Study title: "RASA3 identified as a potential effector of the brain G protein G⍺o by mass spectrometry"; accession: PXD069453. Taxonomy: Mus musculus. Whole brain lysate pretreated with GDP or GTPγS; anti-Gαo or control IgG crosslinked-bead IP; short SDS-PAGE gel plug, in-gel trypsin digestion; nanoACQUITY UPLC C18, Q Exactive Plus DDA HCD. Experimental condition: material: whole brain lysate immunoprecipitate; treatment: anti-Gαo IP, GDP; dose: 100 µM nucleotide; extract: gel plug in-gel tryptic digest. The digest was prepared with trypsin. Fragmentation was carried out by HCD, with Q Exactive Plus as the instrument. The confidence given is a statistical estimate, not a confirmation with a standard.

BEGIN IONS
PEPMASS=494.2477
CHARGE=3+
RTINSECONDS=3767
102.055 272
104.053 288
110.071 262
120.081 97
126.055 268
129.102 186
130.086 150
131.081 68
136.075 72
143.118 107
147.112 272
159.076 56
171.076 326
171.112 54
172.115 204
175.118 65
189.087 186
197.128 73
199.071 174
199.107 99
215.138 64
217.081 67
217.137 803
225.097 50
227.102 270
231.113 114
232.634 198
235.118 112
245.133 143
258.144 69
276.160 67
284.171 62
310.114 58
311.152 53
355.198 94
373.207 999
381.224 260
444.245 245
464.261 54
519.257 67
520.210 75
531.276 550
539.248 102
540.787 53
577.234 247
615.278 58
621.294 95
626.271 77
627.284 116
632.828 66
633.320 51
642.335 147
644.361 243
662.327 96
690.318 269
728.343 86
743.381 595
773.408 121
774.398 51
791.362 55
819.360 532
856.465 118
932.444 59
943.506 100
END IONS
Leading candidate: ESPSHGLELSAPEK (99%)
Error: +0.5 ppm | Intensity explained: 55% | Protein match: Long-chain-fatty-acid--CoA ligase ACSBG1 (Acsbg1, Q99PU5) | Position in protein: 52-65 | Taxon: Mus musculus | Precursor neutral mass: 1479.721 Da
Peak identities:
y1+	147.112
y3+	373.207
y4+	444.245
y5+	531.276
y6+	644.361
y7+	773.408
y9+	943.506
y10++	540.787
y12++	632.828
b2+	217.081
y1-H2O+	129.102
y1-NH3+	130.086
y2-H2O+	258.144
y3-H2O+	355.198
b2-H2O+	199.071
b5-H2O+	520.210
b6-H2O+	577.234
b7-H2O+	690.318
b8-H2O+	819.360
b9-H2O+	932.444
a1+	102.055
a2+	189.087
SA-CO internal	131.081
GL-CO internal	143.118
SA internal	159.076
GL internal	171.112
PE-CO internal	199.107
SH internal	225.097
PE internal	227.102
PSHGLE internal	621.294
immonium H	110.071